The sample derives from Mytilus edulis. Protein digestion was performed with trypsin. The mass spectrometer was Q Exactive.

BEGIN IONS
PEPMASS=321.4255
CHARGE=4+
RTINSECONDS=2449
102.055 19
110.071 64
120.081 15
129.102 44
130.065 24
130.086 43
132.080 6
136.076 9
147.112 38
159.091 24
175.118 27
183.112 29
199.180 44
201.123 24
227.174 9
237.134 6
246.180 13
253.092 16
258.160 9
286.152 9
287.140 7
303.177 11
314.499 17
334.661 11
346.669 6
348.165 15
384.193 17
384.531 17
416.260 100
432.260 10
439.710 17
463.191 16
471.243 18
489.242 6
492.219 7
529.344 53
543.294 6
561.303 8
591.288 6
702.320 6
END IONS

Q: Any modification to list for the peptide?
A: None to report.

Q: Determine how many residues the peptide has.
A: The peptide has 10 residues.

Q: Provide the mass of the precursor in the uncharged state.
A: The m/z less the proton mass (1.00728), all multiplied by 4, is 1281.673 Da.

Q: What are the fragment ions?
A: 147.112 = y1 | 246.180 = y2 | 432.260 = y3 | 561.303 = y4 | 471.243 = y7++ | 314.499 = y7+++ | 129.102 = y1-H2O | 130.086 = y1-NH3 | 543.294 = y4-H2O | 102.055 = imm(E) | 110.071 = imm(H) | 159.091 = imm(W)

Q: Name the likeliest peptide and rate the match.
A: LEVHDKEWVK
Certainty: 0.99
Runners-up: -

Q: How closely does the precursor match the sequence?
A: Theoretical m/z = 321.4252, thus error = +0.9 ppm.